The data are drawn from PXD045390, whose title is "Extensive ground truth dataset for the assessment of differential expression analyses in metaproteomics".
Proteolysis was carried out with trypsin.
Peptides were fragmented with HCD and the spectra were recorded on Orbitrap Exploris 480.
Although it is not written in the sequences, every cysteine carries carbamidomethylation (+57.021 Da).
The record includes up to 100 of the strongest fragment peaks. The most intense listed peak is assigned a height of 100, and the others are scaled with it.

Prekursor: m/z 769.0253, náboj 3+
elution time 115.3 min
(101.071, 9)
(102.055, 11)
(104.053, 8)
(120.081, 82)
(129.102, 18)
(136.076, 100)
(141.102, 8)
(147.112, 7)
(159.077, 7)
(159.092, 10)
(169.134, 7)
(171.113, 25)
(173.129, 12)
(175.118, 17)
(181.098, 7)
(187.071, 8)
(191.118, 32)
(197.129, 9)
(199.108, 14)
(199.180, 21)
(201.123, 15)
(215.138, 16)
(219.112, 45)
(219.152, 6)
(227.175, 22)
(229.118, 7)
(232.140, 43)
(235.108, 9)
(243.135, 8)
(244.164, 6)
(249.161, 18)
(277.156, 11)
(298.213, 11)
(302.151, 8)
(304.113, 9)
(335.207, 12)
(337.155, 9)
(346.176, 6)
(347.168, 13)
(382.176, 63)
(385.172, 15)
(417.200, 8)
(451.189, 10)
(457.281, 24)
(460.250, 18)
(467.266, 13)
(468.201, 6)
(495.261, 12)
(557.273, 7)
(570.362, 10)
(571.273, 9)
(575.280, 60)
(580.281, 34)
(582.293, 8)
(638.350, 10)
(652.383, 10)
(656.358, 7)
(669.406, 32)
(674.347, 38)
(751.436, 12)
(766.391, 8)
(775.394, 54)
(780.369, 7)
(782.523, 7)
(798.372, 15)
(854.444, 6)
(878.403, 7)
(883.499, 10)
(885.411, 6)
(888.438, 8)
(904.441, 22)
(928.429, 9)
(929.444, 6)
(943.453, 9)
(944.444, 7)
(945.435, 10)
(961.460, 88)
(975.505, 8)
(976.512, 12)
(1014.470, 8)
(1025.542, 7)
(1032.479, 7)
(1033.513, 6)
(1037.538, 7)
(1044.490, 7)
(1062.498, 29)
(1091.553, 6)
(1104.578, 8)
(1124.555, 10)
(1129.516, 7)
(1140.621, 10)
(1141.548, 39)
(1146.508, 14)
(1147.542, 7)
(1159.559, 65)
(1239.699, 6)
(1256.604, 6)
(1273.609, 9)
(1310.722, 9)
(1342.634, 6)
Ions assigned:
102.055: Imm-E
120.081: Imm-F
136.076: Imm-Y
159.077: internal TG
171.113: internal PT-CO
173.129: internal LS-CO
175.118: y(1)
181.098: internal PT-H2O
187.071: internal GE
191.118: a(2)
199.108: internal PT
201.123: internal LS
219.112: b(2)
229.118: internal DL
232.140: y(2)
235.108: internal AY
249.161: internal YL-CO
277.156: internal YL
304.113: internal STD
347.168: y(3)
382.176: b(3)
385.172: internal PTGE
417.200: internal LSTD
460.250: y(4)
467.266: a(4)
495.261: b(4)
557.273: y(5)-H2O
571.273: y(11)-H2O^2
575.280: y(5)
580.281: y(11)^2
582.293: b(5)
674.347: y(6)
775.394: y(7)
798.372: b(7)
904.441: y(8)
943.453: y(9)-H2O
945.435: b(8)
961.460: y(9)
1032.479: b(9)
1044.490: y(10)-H2O
1062.498: y(10)
1141.548: y(11)-H2O
1146.508: b(10)
1159.559: y(11)
1273.609: y(12)
1342.634: y(13)-H2O
Candidates, best first: {"FAYLSTDFSNPTGETVDLDGR": 0.99}
Modifications: none | Formula: C101H149N25O37 | Monoisotopic mass: 2304.0546 Da | Bond coverage: 18 of 20 | Precursor neutral mass: 2304.054 Da